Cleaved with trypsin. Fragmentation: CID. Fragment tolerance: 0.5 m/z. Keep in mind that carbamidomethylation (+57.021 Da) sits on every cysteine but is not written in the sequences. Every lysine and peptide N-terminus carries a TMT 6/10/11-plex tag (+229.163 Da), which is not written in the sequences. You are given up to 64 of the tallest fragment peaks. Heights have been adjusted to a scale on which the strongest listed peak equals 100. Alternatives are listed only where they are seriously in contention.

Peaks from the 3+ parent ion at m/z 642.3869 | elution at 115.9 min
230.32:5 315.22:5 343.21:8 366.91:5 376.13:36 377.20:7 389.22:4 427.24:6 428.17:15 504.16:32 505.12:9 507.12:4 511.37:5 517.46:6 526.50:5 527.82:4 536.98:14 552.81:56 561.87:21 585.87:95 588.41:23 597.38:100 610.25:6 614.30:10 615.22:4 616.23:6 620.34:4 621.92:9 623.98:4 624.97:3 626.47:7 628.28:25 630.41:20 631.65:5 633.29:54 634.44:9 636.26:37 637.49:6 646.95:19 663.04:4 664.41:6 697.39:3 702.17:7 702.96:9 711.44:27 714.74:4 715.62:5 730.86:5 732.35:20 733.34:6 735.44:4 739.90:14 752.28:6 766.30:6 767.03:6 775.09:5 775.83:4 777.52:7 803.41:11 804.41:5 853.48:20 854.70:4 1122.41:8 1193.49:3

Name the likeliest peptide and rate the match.
VVPINTPTAAVEQK (prob. 99%)

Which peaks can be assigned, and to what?
y1+	376.13
y1+ 13C	377.20
b2+	428.17
y2+	504.16
y2+ 13C	505.12
y8++	536.98
b9-H2O++	552.81
b9++	561.87
b10-H2O++	588.41
b10++	597.38
y3-NH3+	616.23
b4-H2O+	620.34
y3+	633.29
y3+ 13C	634.44
precursor-H2O+++	636.26
b11++	646.95
b12++	711.44
y4+	732.35
y4+ 13C	733.34
b5-NH3+	735.44
b5+	752.28
b13-H2O++	766.30
y5+	803.41
y5+ 13C	804.41
b6+	853.48
b10+	1193.49